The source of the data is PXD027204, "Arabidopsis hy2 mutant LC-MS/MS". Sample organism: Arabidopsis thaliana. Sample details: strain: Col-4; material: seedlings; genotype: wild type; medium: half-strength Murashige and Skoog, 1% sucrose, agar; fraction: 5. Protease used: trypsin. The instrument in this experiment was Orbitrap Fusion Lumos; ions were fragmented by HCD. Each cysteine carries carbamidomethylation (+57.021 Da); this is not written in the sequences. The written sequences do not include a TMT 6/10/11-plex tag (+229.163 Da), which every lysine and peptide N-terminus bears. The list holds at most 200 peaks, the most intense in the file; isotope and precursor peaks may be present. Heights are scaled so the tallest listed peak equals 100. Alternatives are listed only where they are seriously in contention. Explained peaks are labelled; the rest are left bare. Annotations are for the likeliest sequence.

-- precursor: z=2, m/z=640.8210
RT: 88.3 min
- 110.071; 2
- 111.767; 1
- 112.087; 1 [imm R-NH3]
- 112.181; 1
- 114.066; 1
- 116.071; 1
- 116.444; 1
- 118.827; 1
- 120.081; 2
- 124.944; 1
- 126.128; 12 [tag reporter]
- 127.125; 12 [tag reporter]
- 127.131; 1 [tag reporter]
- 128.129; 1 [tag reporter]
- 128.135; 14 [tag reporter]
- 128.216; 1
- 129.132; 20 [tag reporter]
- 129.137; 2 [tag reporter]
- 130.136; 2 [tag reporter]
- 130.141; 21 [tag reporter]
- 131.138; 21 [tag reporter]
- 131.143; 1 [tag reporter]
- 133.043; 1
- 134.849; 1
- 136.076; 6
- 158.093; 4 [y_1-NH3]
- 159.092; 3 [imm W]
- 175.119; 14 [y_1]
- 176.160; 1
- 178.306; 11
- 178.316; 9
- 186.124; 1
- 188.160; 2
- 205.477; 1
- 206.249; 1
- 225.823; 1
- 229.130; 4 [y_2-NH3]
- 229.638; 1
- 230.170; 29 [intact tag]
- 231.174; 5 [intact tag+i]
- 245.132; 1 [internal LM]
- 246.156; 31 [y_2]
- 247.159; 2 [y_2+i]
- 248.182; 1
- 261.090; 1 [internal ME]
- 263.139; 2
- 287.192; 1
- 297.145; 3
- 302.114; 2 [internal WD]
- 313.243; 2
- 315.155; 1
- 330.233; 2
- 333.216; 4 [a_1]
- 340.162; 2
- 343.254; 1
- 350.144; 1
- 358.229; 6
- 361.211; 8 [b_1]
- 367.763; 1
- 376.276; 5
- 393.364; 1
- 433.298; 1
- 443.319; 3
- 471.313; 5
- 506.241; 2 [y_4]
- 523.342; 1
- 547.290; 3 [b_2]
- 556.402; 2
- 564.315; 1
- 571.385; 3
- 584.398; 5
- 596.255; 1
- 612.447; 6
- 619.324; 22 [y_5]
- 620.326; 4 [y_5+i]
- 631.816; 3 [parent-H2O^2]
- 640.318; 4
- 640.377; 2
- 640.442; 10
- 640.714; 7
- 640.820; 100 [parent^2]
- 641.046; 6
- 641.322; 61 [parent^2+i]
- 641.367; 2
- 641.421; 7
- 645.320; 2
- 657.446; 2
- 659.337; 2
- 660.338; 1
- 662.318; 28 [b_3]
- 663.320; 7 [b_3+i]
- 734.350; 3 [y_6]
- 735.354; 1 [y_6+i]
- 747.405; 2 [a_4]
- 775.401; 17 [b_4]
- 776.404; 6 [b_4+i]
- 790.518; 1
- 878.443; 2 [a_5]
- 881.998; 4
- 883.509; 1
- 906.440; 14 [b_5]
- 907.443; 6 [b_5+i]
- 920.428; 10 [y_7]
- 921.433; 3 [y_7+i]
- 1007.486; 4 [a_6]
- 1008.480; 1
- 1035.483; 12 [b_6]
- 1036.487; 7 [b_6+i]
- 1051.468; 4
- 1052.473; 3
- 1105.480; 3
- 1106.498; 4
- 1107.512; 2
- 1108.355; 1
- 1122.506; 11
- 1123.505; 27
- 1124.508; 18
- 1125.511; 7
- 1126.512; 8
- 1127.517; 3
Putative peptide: MWDLMEAR
Conf.: 0.99
Modifications: only the fixed ones | Monoisotopic mass: 1279.6256 Da | Mass error: +1.4 ppm | Neutral mass: 1279.627 Da | Order not shown by the fragments: none